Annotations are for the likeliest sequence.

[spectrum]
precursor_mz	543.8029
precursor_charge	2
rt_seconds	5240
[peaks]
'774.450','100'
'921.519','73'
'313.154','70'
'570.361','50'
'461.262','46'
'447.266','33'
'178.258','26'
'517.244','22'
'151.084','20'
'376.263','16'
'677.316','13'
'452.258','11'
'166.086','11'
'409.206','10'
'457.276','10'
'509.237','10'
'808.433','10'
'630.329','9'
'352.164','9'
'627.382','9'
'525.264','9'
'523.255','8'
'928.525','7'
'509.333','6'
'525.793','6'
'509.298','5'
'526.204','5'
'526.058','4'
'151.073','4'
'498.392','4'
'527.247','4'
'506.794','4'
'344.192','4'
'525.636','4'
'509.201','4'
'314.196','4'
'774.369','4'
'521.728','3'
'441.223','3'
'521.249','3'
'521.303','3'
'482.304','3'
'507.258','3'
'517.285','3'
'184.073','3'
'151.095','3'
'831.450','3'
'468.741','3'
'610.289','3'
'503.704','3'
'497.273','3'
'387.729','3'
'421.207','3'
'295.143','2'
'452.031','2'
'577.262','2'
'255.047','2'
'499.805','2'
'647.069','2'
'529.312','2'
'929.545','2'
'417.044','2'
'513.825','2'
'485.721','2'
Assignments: 166.086: y1 +F | 313.154: y2 +F | 517.244: y4 +GF | 630.329: y5 +L | 928.525: y8 +GKI | 344.192: b4 | 457.276: b5 +I | 570.361: b6 +L | 627.382: b7 +G | 314.196: b7++ | 774.450: b8 +F | 387.729: b8++ | 921.519: b9 +F | 461.262: b9++ | 295.143: y2-H2O | 452.258: b9-H2O++ | 352.164: internal GFF
Proposed peptide: TGGKILGFFF [99%]
Mass error: +0.3 ppm; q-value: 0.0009; Protein match: Small ribosomal subunit protein uS8 (RPS15A, P62244); Location: 121-130; Residues the ladder does not order: T1-G2, G3-K4

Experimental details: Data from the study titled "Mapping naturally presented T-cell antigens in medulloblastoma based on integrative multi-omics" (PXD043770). The sample analysed here came from Homo sapiens. The sample: material: brain tumor tissue; clinical group: medulloblastoma; extract: HLA class I immunoprecipitation (W6/32). Data were acquired on peptides that had not been treated with a protease. Instrument and fragmentation method: Orbitrap Fusion Lumos, CID.